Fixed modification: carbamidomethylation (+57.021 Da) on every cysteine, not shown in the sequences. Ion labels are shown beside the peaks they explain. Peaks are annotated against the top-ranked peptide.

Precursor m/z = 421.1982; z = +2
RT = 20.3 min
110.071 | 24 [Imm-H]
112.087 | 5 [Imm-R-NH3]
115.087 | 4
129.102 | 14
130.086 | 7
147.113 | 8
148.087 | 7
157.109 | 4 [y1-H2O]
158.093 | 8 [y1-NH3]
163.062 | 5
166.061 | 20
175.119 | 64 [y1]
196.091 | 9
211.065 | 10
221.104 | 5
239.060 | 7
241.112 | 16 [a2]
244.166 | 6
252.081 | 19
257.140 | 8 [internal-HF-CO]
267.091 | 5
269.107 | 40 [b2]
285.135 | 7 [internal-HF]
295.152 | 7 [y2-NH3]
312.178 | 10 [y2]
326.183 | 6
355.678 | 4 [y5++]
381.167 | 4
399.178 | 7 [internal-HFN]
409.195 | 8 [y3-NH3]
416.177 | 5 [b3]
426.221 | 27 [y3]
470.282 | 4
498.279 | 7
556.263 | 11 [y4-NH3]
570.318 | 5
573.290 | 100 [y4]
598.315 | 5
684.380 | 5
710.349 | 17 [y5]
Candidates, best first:
#1 MHFNHR (prob. 0.99)
Elemental formula: C36H52N14O8S
Calculated mass: 840.3813 Da
Explained intensity: 70%
Bond coverage: 5 of 5
Source protein: Kynurenine 3-monooxygenase (KMO, O15229)
Observed mass: 840.382 Da
Residues whose order the peaks leave open: none

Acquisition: Species: Homo sapiens. Recorded for this sample: clinical group: histologically normal; time: adult; material: liver; extract: basic reversed-phase peptide fractionation; method: basic reversed-phase fractionation, LTQ Orbitrap Elite; fraction: 22. The sample was digested using trypsin. Precursors were fragmented using HCD.